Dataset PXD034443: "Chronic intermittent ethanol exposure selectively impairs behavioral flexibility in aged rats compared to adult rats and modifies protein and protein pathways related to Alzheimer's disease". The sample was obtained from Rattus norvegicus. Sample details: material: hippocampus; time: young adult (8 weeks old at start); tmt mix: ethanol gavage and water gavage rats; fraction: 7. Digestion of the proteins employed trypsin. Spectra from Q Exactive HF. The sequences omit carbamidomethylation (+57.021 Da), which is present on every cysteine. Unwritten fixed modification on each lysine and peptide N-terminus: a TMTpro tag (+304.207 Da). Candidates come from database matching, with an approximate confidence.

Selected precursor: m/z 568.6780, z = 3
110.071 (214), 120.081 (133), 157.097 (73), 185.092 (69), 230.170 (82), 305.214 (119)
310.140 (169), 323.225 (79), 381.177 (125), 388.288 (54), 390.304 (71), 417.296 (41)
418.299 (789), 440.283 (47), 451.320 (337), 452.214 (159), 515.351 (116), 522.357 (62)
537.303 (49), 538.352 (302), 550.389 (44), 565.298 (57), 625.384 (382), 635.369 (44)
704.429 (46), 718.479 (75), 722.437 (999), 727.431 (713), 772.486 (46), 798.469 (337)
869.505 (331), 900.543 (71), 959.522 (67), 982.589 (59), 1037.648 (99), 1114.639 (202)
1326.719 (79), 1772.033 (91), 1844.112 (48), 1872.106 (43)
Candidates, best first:
1. LPPDAALPSSK, 99%
Modifications: only the fixed ones; Elemental formula: C65[13C]14H132N14[15N]4O22; Monoisotopic mass: 1703.0115 Da; Matched intensity: 76%; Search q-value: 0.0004; Taxon: Rattus norvegicus; Residues whose order the peaks leave open: P3-D4
Explained peaks:
- y1, 451.320
- y2, 538.352
- y3, 625.384
- y4, 722.437
- b1, 418.299
- b2, 515.351
- b4, 727.431
- b5, 798.469
- b6, 869.505
- b7, 982.589
- y4-H2O, 704.429
- a1, 390.304
- internal PS-CO, 157.097
- internal PS, 185.092
- internal PPD, 310.140
- internal PPDA, 381.177
- internal PPDAA, 452.214
- internal PPDAAL, 565.298
- whole tag, 305.214